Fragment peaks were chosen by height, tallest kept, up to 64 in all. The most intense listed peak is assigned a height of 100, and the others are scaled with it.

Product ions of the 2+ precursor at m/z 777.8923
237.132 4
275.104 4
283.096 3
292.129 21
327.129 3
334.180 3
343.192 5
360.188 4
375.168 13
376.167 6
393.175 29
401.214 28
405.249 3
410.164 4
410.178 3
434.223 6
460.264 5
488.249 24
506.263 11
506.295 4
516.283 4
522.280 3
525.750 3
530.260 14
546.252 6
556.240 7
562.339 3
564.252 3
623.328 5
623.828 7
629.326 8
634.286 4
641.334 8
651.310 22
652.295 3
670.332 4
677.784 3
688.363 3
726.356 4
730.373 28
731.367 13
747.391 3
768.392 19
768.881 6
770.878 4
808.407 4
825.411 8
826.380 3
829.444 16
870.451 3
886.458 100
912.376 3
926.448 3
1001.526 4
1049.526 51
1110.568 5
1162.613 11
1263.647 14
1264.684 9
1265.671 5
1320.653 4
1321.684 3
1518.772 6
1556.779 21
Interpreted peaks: {"b2-NH3": 275.104, "b2": 292.129, "b3-H2O": 375.168, "b3": 393.175, "y3": 401.214, "b4-H2O": 488.249, "b4": 506.263, "y4": 530.260, "y11-H2O(2+)": 623.328, "y11-NH3(2+)": 623.828, "y5": 629.326, "b5-H2O": 651.310, "b5-NH3": 652.295, "b6": 726.356, "y6": 730.373, "precursor-H2O(2+)": 768.881, "b7": 825.411, "y7": 829.444, "y8": 886.458, "b8": 926.448, "y9": 1049.526, "y10": 1162.613, "y11": 1263.647}
Matches:
1. YQTLYGVTVEPER (99%)
Formula: C70H107N17O23 | Calculated monoisotopic mass: 1553.7726 Da | Precursor mass error: -1.6 ppm | Backbone bonds with an ion: 9 of 12 | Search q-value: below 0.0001 | Precursor neutral mass: 1553.770 Da

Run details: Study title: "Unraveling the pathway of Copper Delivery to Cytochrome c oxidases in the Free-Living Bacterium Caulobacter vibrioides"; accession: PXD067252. The sample derives from Caulobacter vibrioides NA1000. Conditions of this sample: strain: NA1000; material: whole cells. Proteins were digested with trypsin. For these measurements the instrument was timsTOF Pro.